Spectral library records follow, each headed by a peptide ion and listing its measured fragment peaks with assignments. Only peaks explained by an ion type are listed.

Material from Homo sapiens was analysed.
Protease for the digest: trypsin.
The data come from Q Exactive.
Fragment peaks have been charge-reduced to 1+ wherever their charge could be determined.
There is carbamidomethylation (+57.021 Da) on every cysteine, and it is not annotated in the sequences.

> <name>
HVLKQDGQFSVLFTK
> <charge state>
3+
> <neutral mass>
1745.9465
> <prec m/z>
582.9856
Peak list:
	350.22/3 b3
	395.23/3 y3
	508.31/6 y4
	607.38/4 y5
	721.40/6 b6
	796.45/5 y14-H2O(2+)
	841.47/19 y7
	889.45/3 b8-NH3
	906.47/7 b8
	1122.56/6 b10-H2O
	1140.58/7 b10
	1221.64/5 b11-H2O
	1239.64/7 b11
	1334.71/4 b12-H2O
	1397.74/8 y12
	1510.83/8 y13
	1609.89/4 y14
	1746.95/100 p
END
Estimated probability: 99%